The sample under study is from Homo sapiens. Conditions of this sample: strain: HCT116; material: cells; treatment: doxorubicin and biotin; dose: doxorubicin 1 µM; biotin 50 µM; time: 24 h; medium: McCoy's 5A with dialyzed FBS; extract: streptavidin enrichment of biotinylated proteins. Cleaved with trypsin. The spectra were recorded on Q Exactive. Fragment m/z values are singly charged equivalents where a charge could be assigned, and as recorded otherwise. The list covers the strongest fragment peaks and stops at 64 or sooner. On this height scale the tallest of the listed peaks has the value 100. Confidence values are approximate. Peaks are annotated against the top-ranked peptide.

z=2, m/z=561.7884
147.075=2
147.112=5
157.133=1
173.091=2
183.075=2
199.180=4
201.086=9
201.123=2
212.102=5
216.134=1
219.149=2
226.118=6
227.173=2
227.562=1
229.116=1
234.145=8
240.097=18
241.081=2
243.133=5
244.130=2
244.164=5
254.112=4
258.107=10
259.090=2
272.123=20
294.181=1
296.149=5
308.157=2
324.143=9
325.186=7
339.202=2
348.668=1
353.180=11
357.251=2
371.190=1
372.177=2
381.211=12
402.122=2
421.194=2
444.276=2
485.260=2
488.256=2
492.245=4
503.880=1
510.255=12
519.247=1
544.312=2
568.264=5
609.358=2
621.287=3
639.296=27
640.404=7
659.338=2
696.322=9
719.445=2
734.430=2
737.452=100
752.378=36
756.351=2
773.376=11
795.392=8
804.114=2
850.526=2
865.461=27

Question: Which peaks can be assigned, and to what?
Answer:
147.112 → y1 +K
234.145 → y2 +S
381.211 → y3 +F
510.255 → y4 +E
639.296 → y5 +E
752.378 → y6 +L
865.461 → y7 +I
258.107 → b2 +EQ
371.190 → b3 +I
216.134 → y2-H2O
492.245 → y4-H2O
621.287 → y5-H2O
488.256 → y8-H2O^2
240.097 → b2-H2O
241.081 → b2-NH3
353.180 → b3-H2O
372.177 → internal-LEE
485.260 → internal-ILEE

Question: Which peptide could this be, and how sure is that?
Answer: EQILEEFSK
Estimated probability: 99%

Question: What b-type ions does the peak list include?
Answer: b2 and b3.

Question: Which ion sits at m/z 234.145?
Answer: m/z 234.145 is labelled y2, which refers to the last 2 residues (SK), charge 1+.

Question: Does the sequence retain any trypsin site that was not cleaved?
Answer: None.

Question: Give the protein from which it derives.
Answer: Heterogeneous nuclear ribonucleoprotein Q (SYNCRIP, O60506), residues 257 to 265.